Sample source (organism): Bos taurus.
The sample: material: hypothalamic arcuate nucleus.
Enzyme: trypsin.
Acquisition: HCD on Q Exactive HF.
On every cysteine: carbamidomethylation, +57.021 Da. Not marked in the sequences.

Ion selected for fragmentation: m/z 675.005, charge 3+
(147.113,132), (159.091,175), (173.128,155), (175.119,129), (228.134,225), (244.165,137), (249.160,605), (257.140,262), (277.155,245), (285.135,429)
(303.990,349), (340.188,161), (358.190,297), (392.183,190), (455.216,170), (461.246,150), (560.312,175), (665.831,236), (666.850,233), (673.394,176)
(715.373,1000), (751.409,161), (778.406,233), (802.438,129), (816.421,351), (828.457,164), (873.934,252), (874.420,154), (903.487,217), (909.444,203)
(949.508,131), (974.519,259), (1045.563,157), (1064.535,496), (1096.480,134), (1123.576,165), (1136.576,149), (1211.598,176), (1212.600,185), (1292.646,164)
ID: YLDPLEYSDVIPEADRK (90%)
Elemental formula: C91H139N21O31; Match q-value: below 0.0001; Precursor neutral mass: 2021.993 Da; Order not fixed by the main ion series: Y1-L2, P4-E6, Y7-D9, P12-R16
Peak annotations: y6 715.373, a2 249.160, y14++ 816.421, y6++ 358.190, y15++ 873.934, b2 277.155, b3 392.183, DPLE internal 455.216, y11 1292.646, y7 828.457, PLE internal 340.188, b9 1096.480, y1 147.113